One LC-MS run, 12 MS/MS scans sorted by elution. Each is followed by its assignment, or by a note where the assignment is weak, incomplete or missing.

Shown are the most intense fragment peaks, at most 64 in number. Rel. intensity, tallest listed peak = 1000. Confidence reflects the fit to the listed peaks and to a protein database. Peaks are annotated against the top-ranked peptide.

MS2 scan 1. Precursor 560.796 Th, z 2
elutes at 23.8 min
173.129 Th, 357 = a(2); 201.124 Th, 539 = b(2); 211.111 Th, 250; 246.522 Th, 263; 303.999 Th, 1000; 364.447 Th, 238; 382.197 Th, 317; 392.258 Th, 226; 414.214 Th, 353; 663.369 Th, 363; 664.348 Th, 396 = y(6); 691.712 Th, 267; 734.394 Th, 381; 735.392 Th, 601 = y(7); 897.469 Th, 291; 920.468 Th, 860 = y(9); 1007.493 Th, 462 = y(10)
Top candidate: LSNAATTVTN(deam)K
P(correct): 0.45
Next best: LSN(deam)AATTVTNK (prob. 0.35)
The fragments leave the site open.
Measured neutral mass: 1119.577 Da

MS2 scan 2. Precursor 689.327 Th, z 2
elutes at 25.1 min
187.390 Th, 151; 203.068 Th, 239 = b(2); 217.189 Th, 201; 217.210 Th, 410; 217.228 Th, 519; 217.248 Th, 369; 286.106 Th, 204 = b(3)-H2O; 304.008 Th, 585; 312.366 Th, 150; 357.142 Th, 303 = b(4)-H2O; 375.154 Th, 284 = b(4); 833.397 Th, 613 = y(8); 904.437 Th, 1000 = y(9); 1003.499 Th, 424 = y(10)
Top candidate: SDTAVAGANEVSEK
P(correct): 0.90
Share of listed intensity explained: 56%
Measured neutral mass: 1376.639 Da

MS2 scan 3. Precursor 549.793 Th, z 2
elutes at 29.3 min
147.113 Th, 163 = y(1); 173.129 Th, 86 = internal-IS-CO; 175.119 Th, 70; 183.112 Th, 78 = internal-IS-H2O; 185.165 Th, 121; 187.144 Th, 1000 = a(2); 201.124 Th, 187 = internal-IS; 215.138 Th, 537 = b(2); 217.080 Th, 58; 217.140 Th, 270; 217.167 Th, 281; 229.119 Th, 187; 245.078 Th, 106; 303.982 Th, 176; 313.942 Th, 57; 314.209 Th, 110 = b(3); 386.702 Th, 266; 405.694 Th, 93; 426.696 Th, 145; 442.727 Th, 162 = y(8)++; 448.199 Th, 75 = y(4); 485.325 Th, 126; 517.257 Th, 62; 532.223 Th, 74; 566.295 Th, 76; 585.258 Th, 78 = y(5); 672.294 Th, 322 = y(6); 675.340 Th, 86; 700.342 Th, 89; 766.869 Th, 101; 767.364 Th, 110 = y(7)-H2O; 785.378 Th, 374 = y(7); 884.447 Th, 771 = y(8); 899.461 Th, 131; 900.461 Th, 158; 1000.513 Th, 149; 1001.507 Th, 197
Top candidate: TIVISHEGDK
P(correct): 0.99
Share of listed intensity explained: 57%
Measured neutral mass: 1097.571 Da

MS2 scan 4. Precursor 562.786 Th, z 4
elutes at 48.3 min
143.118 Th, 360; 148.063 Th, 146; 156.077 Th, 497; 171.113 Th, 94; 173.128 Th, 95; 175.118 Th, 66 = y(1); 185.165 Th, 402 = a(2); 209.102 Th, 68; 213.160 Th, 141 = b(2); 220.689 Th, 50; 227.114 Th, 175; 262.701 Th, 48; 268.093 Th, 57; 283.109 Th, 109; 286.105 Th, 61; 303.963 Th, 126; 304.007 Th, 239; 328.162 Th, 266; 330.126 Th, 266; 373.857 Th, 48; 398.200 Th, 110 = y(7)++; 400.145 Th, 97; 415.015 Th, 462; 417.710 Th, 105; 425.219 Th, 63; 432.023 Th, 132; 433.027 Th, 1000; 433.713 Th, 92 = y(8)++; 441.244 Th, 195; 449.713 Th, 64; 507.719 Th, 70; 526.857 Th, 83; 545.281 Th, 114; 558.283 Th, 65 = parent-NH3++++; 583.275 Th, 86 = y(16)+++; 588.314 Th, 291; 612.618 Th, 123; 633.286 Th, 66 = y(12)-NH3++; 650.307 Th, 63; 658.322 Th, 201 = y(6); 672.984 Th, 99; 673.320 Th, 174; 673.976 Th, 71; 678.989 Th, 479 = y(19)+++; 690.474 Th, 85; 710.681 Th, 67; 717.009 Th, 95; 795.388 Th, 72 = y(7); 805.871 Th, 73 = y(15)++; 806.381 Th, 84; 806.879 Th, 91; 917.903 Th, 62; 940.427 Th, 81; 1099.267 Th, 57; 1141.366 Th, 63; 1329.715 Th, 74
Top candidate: VLSLSHSLQEATDAHSATHSR via the M+1 peak
P(correct): 0.80
Measured neutral mass: 2247.115 Da (M+1 peak)

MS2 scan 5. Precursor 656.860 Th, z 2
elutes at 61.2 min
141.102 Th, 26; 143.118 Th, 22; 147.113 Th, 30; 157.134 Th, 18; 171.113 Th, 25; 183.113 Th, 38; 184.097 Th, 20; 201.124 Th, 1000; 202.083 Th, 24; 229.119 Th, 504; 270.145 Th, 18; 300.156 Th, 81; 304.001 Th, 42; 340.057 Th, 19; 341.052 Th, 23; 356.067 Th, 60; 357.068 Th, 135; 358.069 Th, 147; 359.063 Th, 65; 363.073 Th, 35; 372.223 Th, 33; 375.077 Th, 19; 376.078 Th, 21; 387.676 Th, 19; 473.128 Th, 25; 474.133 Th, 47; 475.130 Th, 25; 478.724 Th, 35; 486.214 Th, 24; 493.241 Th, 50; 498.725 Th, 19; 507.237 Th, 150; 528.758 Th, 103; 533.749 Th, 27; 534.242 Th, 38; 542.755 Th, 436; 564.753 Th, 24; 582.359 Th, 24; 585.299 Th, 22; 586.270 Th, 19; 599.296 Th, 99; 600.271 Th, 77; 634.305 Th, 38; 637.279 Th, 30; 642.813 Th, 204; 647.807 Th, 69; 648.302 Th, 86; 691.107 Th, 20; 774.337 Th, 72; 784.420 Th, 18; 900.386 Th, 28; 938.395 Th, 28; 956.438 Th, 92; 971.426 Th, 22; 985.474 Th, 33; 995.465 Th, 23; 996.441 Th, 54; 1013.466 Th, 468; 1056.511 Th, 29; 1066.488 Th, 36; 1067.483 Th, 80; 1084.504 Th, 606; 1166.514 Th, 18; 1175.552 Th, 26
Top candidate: none found
Measured neutral mass: 1311.705 Da

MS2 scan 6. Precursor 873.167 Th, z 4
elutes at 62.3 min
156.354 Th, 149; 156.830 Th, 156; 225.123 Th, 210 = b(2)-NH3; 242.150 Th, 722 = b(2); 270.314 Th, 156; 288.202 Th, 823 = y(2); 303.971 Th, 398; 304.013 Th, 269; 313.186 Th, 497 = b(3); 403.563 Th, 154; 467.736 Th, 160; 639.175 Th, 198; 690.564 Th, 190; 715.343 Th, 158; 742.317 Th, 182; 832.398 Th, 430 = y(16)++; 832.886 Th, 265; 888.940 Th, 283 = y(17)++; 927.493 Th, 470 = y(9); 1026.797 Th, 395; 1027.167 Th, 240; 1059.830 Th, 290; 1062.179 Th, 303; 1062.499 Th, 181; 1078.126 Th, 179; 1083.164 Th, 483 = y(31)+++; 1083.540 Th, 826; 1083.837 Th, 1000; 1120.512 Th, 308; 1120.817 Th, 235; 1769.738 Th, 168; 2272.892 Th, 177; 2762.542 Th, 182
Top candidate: IQAVNDFGHGPESNM(ox)VIGYSGEDKPSAAPTDLR via the M+1 peak
P(correct): 0.60
Measured neutral mass: 3488.639 Da (M+1 peak)

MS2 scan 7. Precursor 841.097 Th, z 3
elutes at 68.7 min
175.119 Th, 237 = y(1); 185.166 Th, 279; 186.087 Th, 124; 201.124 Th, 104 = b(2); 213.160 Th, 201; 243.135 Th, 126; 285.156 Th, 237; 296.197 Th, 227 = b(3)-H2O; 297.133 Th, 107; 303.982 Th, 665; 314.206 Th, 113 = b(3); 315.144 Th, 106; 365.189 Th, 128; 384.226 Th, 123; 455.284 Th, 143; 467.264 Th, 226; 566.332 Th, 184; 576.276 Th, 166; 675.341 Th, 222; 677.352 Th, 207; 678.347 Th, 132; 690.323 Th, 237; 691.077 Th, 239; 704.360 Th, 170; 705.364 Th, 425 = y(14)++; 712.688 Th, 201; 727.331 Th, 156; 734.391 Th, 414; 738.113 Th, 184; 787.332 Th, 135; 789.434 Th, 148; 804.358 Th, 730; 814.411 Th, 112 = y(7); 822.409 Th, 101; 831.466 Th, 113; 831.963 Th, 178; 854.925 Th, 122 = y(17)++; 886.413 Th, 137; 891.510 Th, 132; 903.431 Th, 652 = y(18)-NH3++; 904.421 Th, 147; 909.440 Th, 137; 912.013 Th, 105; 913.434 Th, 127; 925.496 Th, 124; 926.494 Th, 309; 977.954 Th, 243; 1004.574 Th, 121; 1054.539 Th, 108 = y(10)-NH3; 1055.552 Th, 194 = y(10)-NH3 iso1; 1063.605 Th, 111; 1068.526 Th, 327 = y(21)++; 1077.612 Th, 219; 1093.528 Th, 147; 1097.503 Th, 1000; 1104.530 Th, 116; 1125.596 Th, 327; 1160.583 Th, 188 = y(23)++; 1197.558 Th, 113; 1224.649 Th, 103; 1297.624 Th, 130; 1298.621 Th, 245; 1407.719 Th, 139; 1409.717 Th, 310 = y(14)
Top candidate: LSLAPDTNGEIPGPSSAVQSHLSSR via the M+1 peak
P(correct): 0.90
Share of listed intensity explained: 23%
Measured neutral mass: 2520.269 Da (M+1 peak)

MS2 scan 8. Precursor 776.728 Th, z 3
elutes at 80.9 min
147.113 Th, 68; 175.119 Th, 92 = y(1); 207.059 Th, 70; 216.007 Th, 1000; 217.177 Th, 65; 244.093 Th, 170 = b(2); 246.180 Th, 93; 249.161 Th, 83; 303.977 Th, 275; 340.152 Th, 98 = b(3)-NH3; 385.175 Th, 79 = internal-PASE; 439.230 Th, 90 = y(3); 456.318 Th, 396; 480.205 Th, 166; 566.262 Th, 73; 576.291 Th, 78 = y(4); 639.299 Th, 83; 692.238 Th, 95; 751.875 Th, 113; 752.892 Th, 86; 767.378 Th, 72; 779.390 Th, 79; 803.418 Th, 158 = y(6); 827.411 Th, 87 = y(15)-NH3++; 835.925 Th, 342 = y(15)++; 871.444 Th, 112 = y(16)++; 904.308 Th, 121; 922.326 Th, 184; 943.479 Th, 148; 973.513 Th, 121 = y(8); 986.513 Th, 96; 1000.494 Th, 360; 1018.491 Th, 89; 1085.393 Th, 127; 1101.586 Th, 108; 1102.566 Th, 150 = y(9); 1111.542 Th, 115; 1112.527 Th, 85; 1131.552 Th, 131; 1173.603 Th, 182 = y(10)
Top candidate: QDLGTAAPASEIAEGLNLHTYR via the M+1 peak
P(correct): 0.99
Share of listed intensity explained: 29%
Measured neutral mass: 2327.162 Da (M+1 peak)

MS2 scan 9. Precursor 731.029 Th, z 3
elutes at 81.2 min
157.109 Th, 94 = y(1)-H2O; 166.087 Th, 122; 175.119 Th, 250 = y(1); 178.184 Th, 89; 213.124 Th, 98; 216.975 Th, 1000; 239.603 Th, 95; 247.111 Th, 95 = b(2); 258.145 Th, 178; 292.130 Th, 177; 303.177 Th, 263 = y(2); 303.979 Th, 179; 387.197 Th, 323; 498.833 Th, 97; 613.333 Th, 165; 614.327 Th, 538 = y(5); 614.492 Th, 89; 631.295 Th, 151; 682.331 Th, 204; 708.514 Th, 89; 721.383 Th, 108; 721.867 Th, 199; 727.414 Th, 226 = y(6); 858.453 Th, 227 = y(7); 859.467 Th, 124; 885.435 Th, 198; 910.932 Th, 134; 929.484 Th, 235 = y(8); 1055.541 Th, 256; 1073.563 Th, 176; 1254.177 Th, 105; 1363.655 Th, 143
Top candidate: VM(ox)VATQEQMNLAMLPVDQR via the M+1 peak
P(correct): 0.85
Share of listed intensity explained: 30%
Measured neutral mass: 2190.065 Da (M+1 peak)

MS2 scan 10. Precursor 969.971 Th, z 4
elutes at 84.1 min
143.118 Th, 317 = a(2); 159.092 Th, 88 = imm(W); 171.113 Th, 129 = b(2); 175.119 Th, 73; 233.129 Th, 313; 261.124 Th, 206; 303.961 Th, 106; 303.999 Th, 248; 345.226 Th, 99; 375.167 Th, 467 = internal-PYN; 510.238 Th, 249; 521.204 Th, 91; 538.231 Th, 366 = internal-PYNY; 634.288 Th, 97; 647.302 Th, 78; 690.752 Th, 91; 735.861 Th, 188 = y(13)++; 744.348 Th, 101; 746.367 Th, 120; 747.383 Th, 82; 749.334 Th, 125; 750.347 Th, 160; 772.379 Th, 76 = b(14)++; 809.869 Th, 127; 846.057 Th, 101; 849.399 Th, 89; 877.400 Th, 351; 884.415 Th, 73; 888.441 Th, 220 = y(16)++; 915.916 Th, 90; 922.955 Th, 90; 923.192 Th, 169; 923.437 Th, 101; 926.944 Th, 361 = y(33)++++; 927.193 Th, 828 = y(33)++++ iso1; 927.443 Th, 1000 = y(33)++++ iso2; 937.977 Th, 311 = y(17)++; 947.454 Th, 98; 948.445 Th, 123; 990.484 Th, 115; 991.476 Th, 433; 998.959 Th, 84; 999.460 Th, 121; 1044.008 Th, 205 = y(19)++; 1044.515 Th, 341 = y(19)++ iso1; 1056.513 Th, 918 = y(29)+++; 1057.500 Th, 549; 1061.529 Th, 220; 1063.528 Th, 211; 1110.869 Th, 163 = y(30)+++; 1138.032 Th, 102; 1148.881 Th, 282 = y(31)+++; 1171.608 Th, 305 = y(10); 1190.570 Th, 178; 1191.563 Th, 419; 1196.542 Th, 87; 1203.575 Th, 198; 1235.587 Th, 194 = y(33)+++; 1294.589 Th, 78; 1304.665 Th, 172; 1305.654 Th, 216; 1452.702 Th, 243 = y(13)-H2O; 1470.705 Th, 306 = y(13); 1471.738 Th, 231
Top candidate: AVPYNYPVPVRDDGNMPDVPAHPSDPQGSNLEWLK via the M+2 peak
P(correct): 0.85
Share of listed intensity explained: 51%
Measured neutral mass: 3875.855 Da (M+2 peak)

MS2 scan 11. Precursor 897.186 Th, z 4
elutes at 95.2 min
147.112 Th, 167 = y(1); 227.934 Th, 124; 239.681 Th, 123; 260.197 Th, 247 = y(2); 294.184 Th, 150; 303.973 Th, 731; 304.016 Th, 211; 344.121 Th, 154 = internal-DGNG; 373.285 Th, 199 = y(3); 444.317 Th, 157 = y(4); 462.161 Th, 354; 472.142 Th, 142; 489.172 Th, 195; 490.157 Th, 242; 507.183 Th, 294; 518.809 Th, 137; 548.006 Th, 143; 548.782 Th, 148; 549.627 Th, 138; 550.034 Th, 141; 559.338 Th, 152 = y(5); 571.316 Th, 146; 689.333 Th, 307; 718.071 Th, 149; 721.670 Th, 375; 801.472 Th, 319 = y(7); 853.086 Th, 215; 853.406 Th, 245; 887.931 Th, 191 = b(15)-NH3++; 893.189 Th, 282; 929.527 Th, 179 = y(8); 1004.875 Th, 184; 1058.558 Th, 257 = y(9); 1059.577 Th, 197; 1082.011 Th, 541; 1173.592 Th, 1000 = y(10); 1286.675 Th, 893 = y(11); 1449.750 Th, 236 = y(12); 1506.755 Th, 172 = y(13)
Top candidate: LSAEQFNAIFTYYDKDGNGYIDEQELDALLK via the M+2 peak
P(correct): 0.85
Share of listed intensity explained: 42%
Measured neutral mass: 3584.715 Da (M+2 peak)

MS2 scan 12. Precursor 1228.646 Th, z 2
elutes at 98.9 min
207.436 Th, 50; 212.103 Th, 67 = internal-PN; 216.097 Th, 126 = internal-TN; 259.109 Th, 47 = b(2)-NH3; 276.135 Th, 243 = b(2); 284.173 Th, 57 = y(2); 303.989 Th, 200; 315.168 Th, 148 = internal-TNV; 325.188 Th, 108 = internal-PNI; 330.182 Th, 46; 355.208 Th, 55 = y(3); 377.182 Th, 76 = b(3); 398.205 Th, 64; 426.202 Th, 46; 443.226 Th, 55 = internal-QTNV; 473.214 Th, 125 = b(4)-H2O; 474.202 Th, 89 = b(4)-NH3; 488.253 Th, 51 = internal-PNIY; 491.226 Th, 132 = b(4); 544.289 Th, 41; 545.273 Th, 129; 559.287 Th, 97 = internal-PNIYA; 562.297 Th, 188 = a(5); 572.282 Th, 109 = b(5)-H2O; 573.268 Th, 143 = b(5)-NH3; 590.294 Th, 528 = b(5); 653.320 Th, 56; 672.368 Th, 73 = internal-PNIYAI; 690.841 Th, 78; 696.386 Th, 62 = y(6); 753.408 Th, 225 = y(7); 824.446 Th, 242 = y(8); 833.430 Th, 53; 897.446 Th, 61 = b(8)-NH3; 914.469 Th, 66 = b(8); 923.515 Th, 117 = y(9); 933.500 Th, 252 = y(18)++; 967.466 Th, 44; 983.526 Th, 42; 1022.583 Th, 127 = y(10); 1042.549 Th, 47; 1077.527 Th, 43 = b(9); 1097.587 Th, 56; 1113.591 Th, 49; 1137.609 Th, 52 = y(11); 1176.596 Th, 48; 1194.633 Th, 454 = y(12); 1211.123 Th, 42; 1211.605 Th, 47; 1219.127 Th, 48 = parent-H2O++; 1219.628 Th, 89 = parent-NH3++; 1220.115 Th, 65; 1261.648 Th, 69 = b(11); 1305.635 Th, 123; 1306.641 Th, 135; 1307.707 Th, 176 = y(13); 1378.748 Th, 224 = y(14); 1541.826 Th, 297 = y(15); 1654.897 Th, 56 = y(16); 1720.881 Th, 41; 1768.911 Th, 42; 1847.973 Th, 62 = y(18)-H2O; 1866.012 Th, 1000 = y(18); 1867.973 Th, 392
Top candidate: FQTNVPNIYAIGDVVAGPMLAHK via the M+1 peak
P(correct): 0.99
Share of listed intensity explained: 76%
Measured neutral mass: 2455.277 Da (M+1 peak)

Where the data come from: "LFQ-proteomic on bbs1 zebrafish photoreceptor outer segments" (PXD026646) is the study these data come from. Biological source: Danio rerio. Sample conditions: material: photoreceptor outer segments (retina); genotype: bbs1 knockout; time: adult, 5 months; extract: sucrose gradient enriched outer segments. Peptides were generated by digestion with trypsin. Setup: Q Exactive HF, HCD.